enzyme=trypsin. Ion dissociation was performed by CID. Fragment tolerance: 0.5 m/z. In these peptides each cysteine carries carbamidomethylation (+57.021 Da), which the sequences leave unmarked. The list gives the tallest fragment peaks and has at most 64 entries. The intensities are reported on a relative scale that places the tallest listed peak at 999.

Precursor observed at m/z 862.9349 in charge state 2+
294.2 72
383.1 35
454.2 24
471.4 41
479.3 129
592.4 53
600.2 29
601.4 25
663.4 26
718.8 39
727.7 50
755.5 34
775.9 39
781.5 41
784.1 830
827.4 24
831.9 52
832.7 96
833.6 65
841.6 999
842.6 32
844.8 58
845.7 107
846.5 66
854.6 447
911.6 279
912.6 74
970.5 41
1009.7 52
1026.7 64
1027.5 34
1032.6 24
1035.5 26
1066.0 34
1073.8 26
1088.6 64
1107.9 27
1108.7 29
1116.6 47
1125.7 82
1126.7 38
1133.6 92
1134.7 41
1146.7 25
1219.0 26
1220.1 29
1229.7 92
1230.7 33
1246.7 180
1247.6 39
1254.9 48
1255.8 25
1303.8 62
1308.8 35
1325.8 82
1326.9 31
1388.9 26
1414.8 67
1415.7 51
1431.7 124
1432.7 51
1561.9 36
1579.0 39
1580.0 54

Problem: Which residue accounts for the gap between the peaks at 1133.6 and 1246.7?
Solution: Peak-to-peak difference 113.1; matches leucine or isoleucine (L/I), residue mass 113.1.

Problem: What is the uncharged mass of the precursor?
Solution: 1723.855 Da [(m/z − 1.00728) × 2].

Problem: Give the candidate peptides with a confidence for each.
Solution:
1. [Carbamyl]-DIQAEVDRYIGQFK - highly likely

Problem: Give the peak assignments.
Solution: 784.1 -> y13++, 911.6 -> y7+, 1246.7 -> b10+, 479.3 -> y4+, 1431.7 -> b12+, 1133.6 -> b9+, 1229.7 -> b10-NH3+, 1125.7 -> y9+, 1325.8 -> y11+, 912.6 -> y7+ M+1, 294.2 -> y2+, 1414.8 -> b12-NH3+, 1026.7 -> y8+, 1303.8 -> b11+, 592.4 -> y5+, 1009.7 -> y8-NH3+, 1432.7 -> b12+ M+1, 1415.7 -> b12-NH3+ M+1, 1254.9 -> y10+, 1116.6 -> b9-NH3+, 970.5 -> b8+, 1134.7 -> b9+ M+1, 471.4 -> b4+, 1247.6 -> b10+ M+1, 1126.7 -> y9+ M+1, 1561.9 -> b13-NH3+, 1308.8 -> y11-NH3+, 755.5 -> y6+, 1027.5 -> y8+ M+1, 1230.7 -> b10-NH3+ M+1, 1326.9 -> y11+ M+1, 600.2 -> b5+, 1108.7 -> y9-NH3+, 663.4 -> y11++, 1255.8 -> y10+ M+1, 454.2 -> b4-NH3+

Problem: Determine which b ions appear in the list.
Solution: b4, b5, b8, b9, b10, b11 and b12.

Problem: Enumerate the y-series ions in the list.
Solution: y2, y4, y5, y6, y7, y8, y9, y10, y11 and y13.

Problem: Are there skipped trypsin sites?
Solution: 1 found, after R8.